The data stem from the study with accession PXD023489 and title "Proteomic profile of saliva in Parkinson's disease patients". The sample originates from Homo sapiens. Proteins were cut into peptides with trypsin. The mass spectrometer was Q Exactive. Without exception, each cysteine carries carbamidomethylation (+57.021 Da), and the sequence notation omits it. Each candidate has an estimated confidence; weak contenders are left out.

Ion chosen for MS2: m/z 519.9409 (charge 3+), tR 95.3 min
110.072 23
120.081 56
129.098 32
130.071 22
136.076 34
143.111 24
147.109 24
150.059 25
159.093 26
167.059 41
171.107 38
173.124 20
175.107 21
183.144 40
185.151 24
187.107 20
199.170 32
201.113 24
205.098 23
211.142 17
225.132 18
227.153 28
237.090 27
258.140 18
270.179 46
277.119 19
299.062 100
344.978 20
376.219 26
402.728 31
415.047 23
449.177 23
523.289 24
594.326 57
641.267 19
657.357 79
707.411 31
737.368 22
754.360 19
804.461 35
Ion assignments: 376.219 = y3, 523.289 = y4, 594.326 = y5, 707.411 = y6, 804.461 = y7, 641.267 = b6, 754.360 = b7, 110.072 = H immonium, 120.081 = F immonium
Best hit: M[+15.9949]VGHEALPLAFTQK, 90%
Chemical formula: C70H112N18O20S; Precursor mass error: -0.8 ppm; Share of listed intensity explained: 24%; Cleavages seen: 6 of 13; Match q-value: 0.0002; Peptide ends: one end was not made by the enzyme; Stretches of unproven order: M1-A6, T12-K14